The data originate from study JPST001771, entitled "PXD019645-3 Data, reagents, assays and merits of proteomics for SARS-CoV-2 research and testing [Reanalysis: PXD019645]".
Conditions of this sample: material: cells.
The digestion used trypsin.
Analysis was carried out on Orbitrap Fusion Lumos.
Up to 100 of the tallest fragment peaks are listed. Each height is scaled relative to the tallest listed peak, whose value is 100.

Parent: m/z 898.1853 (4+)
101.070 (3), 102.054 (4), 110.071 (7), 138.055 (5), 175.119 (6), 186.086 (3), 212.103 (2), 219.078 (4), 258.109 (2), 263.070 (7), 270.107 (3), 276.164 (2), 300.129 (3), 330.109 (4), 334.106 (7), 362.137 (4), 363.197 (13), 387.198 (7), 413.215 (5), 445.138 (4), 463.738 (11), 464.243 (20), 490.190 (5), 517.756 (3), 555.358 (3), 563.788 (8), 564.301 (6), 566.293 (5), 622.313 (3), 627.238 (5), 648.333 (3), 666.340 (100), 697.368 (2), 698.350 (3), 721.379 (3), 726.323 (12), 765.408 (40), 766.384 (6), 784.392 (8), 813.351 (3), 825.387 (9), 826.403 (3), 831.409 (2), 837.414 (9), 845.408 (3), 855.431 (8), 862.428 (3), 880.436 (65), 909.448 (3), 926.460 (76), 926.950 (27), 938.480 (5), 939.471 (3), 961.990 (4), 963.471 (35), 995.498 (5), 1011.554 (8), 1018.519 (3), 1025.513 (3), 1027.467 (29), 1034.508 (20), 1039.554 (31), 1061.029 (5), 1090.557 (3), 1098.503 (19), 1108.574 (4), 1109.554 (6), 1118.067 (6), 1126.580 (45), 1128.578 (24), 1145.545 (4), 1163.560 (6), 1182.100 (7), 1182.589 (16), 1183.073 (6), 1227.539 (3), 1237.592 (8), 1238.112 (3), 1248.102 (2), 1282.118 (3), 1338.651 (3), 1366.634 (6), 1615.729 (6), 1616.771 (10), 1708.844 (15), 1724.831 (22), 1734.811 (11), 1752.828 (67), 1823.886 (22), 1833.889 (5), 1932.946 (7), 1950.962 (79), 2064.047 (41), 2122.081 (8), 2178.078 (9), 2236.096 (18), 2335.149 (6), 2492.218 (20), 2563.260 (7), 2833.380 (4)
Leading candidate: TERPVNSAALSPNYDHVVLGGGQEAM[Oxidation]DVTTTSTR, 99%
Mods: oxidation on M26; Chemical formula: C149H241N45O56S; Theoretical neutral mass: 3588.7115 Da; Mass error: +0.2 ppm; Share of listed intensity explained: 78%
Assignments:
immonium Q 101.070
immonium E 102.054
immonium H 110.071
y(1) 175.119
int GQ 186.086
int PN 212.103
int AM[Oxidation] 219.078
int QE 258.109
int M[Oxidation]D 263.070
y(2) 276.164
int GGGQ 300.129
int AM[Oxidation]D 334.106
int M[Oxidation]DV 362.137
y(3) 363.197
b(3) 387.198
b(9)++ 463.738
y(4) 464.243
int PNYD 490.190
b(11)++ 563.788
b(5)-NH3 566.293
y(6)-H2O 648.333
y(6) 666.340
b(6) 697.368
y(14)-H2O++ 726.323
y(7) 765.408
b(7)-H2O 766.384
b(7) 784.392
b(24)+++ 831.409
b(8)-H2O 837.414
b(8) 855.431
y(8)-H2O 862.428
y(8) 880.436
b(9)-NH3 909.448
b(9) 926.460
y(9)-CH4SO 963.471
a(10) 1011.554
y(9) 1027.467
y(10)-CH4SO 1034.508
b(10) 1039.554
b(20)++ 1061.029
y(10) 1098.503
b(11)-H2O 1108.574
b(11)-NH3 1109.554
b(22)++ 1118.067
b(11) 1126.580
y(33)+++ 1163.560
b(23)++ 1182.100
y(11) 1227.539
b(24)-H2O++ 1237.592
b(24)-NH3++ 1238.112
b(25)++ 1282.118
a(16) 1724.831
b(16)-H2O 1734.811
b(16) 1752.828
b(17)-H2O 1833.889
b(18)-H2O 1932.946
b(18) 1950.962
b(19) 2064.047
b(21) 2178.078
b(24) 2492.218
b(25) 2563.260